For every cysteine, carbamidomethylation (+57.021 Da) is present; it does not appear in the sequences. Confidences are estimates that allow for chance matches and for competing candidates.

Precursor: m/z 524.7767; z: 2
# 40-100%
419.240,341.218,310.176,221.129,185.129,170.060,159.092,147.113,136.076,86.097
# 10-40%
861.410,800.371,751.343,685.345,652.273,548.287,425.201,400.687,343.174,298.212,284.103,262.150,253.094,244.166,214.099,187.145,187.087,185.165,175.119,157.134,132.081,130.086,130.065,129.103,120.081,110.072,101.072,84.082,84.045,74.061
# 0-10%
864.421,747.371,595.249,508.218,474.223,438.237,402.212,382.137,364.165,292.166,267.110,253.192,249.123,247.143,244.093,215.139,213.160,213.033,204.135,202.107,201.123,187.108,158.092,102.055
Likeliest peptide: IALVGSSGCGK - 75%; LALVGSSGCGK - 20%
Mass alone cannot separate the I and L versions.
Matched peaks (first sequence):
- imm K-NH3, 84.082
- imm L/I, 86.097
- y1-H2O, 129.103
- y1-NH3, 130.086
- y1, 147.113
- a2, 157.134
- b2, 185.129
- y2-NH3, 187.108
- y2, 204.135
- b3, 298.212
- int(ALVG), 341.218
- y3, 364.165
- y5, 508.218
- y6, 595.249
- y7, 652.273
- y8, 751.343
- y9, 864.421

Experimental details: The study's record names Caenorhabditis elegans and Homo sapiens. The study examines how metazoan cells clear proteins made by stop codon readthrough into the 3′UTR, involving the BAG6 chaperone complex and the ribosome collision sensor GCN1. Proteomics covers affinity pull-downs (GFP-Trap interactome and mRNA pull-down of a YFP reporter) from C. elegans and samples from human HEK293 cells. The protease used was trypsin. Instrument: Q Exactive HF, HCD.